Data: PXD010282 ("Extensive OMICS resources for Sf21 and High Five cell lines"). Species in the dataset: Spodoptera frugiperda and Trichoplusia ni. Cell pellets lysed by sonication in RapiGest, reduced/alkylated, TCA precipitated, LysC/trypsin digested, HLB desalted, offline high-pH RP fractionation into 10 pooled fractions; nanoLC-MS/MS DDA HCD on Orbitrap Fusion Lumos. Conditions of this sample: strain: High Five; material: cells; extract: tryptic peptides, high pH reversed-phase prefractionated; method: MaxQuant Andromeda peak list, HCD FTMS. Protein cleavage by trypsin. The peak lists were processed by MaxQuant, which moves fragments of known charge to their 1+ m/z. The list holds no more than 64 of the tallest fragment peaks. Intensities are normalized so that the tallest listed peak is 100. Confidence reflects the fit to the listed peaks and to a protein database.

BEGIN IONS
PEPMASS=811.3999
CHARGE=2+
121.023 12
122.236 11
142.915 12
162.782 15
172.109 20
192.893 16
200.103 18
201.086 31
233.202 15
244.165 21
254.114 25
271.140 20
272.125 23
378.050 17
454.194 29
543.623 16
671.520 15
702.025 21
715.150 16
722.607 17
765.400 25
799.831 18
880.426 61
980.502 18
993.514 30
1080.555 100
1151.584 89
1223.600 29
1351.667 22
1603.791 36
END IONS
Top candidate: QAAEAASLDAQNAHPK
Conf.: confident
Alternative assignments: none close
Formula: C67H108N22O25
Calculated mass: 1620.7856 Da
Precursor error: -0.2 ppm
Intensity explained: 65%
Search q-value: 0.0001
Source protein: Maternal protein tudor-like isoform X1 (LOC113498000, A0A7E5VZE7)
Protein positions: 891-906
Taxon: Trichoplusia ni
Marked peaks: 244.17 -> y2, 765.40 -> y7, 880.43 -> y8, 993.51 -> y9, 1080.56 -> y10, 1151.58 -> y11, 1351.67 -> y13, 200.10 -> b2, 271.14 -> b3, 254.11 -> b3-NH3, 454.19 -> b5-NH3, 172.11 -> a2, 201.09 -> AE internal, 272.13 -> AAE internal